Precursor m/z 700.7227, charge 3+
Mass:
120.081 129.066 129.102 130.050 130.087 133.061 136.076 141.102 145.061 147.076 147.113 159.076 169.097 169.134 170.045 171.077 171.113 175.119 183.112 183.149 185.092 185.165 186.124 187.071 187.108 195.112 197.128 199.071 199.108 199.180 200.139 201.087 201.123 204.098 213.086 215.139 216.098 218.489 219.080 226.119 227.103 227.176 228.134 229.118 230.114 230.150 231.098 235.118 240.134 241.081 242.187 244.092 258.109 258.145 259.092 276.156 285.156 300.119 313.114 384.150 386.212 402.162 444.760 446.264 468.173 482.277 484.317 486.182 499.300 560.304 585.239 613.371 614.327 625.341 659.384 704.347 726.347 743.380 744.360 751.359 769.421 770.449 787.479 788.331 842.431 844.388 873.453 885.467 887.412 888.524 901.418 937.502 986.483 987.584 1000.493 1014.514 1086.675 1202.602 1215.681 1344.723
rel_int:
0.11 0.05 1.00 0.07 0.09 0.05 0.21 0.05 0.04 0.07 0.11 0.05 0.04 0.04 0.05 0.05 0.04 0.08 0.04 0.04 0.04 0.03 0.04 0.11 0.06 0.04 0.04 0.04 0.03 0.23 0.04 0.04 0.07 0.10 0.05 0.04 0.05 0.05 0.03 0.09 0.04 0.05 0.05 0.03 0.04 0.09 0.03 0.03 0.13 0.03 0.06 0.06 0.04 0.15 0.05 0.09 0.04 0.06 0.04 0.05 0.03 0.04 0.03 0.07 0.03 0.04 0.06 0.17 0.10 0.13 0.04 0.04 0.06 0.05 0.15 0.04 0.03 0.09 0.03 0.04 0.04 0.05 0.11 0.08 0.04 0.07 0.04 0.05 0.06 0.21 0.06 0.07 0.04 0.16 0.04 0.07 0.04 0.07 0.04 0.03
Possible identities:
1) ILKENSAEEVVTKVNGIEK | 99%
Mods: none | Calculated mass: 2099.1474 Da | Precursor error: -0.5 ppm | Share of listed intensity explained: 44% | Bond coverage: 14 of 18 | Order not fixed by the main ion series: N5-A7, G16-I17
Identified fragments: 129.102 -> y1-H2O; 130.087 -> y1-NH3; 147.113 -> y1; 169.134 -> b3-H2O++; 199.180 -> a2; 227.176 -> b2; 258.145 -> y2-H2O; 276.156 -> y2; 285.156 -> int(NGI); 402.162 -> int(ENSA); 444.760 -> y8++; 446.264 -> y4; 484.317 -> b4; 560.304 -> y5; 659.384 -> y6; 743.380 -> y14-NH3++; 770.449 -> y7-NH3; 787.479 -> y7; 873.453 -> y16++; 885.467 -> b8; 888.524 -> y8; 937.502 -> y17++; 987.584 -> y9; 1014.514 -> b9; 1215.681 -> y11; 1344.723 -> y12

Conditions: The study profiles surface-exposed and secreted proteins of allergenic fungal conidia by trypsin shaving, comparing the Aspergillus fumigatus surface proteome across growth temperatures and germination stages, and extends the comparison to Alternaria alternata, Penicillium rubens and Cladosporium herbarum. The sample: organism: Alternaria alternata; material: resting conidia. Digestion enzyme: trypsin. Run on Q Exactive.